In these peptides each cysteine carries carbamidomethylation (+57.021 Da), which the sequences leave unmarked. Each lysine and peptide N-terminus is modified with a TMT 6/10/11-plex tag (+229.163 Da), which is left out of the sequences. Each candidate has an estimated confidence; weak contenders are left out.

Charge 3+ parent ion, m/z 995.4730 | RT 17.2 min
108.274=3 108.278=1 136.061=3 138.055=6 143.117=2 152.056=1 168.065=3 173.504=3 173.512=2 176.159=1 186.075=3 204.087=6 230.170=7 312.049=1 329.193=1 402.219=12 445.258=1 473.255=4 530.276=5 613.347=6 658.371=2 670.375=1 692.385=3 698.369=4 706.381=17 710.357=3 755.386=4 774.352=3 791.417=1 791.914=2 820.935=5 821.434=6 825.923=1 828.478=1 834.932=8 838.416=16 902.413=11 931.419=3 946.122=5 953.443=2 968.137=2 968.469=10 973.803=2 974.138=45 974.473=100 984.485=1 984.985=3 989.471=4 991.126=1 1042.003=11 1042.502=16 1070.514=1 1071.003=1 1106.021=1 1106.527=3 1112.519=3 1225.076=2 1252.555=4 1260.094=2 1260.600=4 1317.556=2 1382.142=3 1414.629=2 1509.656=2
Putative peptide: GDAGPAGPKGEPGS(+79.97)PGEN(+0.98)GAPGQMGPR (confidence 35%); else GDAGPAGPKGEPGS(+79.97)PGENGAPGQMGPR picked at isotope +1 (confidence 20%); else another sequence or form (confidence 45%)
A deamidated peptide is hard to tell from a heavier isotope of the unmodified one.
Assigned peaks under the best match: whole tag 230.170 | y3 329.193 | b2 402.219 | a3 445.258 | b3 473.255 | b4 530.276 | a6 670.375 | b6 698.369 | b7 755.386 | p-H2O³⁺ 989.471

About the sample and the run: The biological material was derived from Homo sapiens. Protein digestion was performed with trypsin. For these measurements the instrument was LTQ Orbitrap and fragmentation was done by HCD.